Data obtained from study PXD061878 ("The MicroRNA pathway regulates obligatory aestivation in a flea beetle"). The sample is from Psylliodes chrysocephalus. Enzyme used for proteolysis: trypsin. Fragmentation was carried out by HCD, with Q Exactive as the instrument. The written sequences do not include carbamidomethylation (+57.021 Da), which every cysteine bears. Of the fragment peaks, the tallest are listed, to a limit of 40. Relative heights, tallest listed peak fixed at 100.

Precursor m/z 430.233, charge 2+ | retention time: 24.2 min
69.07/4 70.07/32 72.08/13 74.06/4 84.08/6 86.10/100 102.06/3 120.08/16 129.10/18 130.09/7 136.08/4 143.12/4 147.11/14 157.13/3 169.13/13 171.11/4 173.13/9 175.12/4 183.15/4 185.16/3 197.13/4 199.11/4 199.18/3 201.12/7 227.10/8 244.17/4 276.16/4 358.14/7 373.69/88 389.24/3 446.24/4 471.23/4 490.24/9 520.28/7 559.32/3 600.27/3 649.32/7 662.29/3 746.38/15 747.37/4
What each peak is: 70.07 (imm P), 84.08 (imm K-NH3), 86.10 (imm L/I), 102.06 (imm E), 129.10 (y1-H2O+), 130.09 (y1-NH3+), 147.11 (y1+), 183.15 (a2+), 199.11 (internal PE-CO), 227.10 (internal PE), 276.16 (y2+), 358.14 (internal PEM), 373.69 (y6++), 389.24 (y3+), 471.23 (b4+), 520.28 (y4+), 600.27 (internal PEMIE), 649.32 (y5+), 746.38 (y6+)
Top hit: IPEMIEK 0.99
Molecular formula: C38H66N8O12S
Calculated mass: 858.4521 Da
Explained intensity: 73%
Bond coverage: 6 of 6
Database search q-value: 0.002
Taxon: Psylliodes chrysocephalus
Peptide ends: one end was not made by the enzyme
Residues the ladder does not order: none